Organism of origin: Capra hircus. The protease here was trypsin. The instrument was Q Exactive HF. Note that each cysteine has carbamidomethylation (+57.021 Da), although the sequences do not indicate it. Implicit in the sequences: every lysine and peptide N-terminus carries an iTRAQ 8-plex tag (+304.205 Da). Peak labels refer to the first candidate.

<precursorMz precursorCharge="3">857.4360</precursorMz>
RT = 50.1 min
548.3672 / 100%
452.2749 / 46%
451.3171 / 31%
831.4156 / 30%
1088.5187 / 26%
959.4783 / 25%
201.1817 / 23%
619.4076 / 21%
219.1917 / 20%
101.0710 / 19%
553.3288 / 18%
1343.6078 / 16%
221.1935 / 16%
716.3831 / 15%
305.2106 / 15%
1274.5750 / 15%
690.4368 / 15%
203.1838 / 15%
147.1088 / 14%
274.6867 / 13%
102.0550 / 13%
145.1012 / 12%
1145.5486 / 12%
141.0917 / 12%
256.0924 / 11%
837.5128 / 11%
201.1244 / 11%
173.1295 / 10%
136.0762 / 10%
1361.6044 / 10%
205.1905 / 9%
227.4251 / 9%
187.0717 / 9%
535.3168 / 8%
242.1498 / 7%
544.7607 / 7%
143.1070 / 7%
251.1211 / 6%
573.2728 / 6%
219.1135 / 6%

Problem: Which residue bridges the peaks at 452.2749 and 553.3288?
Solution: The match is threonine (T): gap 101.0539, residue mass 101.0477.

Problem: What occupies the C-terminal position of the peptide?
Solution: Lysine, symbol K.

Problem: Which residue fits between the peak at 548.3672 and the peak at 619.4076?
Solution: Peak-to-peak difference 71.0404; matches alanine (A), residue mass 71.0371.

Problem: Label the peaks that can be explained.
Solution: 451.32 y1 +K, 548.37 y2 +P, 274.69 y2++, 619.41 y3 +A, 690.44 y4 +A, 837.51 y5 +F, 452.27 b1 +F, 553.33 b2 +T, 716.38 b3 +Y, 831.42 b4 +D, 959.48 b5 +Q, 1088.52 b6 +E, 1145.55 b7 +G, 1274.58 b8 +E, 1361.60 b9 +S, 535.32 b2-H2O, 1343.61 b9-H2O, 173.13 internal-SL-CO, 187.07 internal-EG, 201.12 internal-SL, 219.11 internal-FA, 242.15 internal-LQ, 101.07 immonium Q, 102.06 immonium E, 136.08 immonium Y, 305.21 whole tag

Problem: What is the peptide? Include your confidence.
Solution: FTYDQEGESLQMFAAPK (confidence 99%)

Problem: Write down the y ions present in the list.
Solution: y1, y2, y3, y4 and y5.

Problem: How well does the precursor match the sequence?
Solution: theoretical_mz=857.4401; error=-4.8 ppm.